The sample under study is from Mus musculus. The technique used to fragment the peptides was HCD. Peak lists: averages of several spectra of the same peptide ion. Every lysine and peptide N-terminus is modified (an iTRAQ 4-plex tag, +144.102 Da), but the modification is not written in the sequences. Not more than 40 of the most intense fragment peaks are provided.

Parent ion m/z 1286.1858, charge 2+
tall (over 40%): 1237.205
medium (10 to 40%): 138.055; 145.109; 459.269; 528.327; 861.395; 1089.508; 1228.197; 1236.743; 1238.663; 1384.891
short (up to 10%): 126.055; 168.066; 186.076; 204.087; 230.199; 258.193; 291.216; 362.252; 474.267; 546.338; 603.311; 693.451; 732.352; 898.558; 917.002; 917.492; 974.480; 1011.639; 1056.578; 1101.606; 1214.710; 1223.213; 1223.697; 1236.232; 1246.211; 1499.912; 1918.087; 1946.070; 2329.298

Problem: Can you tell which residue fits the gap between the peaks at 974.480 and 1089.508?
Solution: That is a gap of 115.028, so it matches aspartate (D) (residue mass 115.027).

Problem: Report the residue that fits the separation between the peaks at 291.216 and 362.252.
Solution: The match is alanine (A): gap 71.036, residue mass 71.037.

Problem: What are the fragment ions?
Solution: {"291.216": "y1 +K", "362.252": "y2 +A", "258.193": "b1 +I", "474.267": "b3 +SE", "603.311": "b4 +E", "732.352": "b5 +E", "861.395": "b6 +E", "974.480": "b7 +L", "1089.508": "b8 +D", "917.002": "b13 2+", "1946.070": "b14 +I", "528.327": "y4-H3PO4", "898.558": "y7-H3PO4", "1011.639": "y8-H3PO4", "1384.891": "y10-H3PO4", "1499.912": "y11-H3PO4", "1056.578": "b16-H3PO4 2+", "230.199": "a1", "1918.087": "a14", "1237.205": "parent-H3PO4 2+", "145.109": "intact tag", "917.492": "b13 2+ isotope"}

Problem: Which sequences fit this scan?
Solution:
- ISEEEELDTKLTRIPS[Phospho]AK [fairly high]

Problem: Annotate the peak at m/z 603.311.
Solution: That's b4 at m/z 603.311, in other words the first 4 residues (ISEE), charge 1+.

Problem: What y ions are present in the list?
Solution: y1 and y2.

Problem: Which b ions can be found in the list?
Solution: b1, b3, b4, b5, b6, b7, b8, b13 and b14.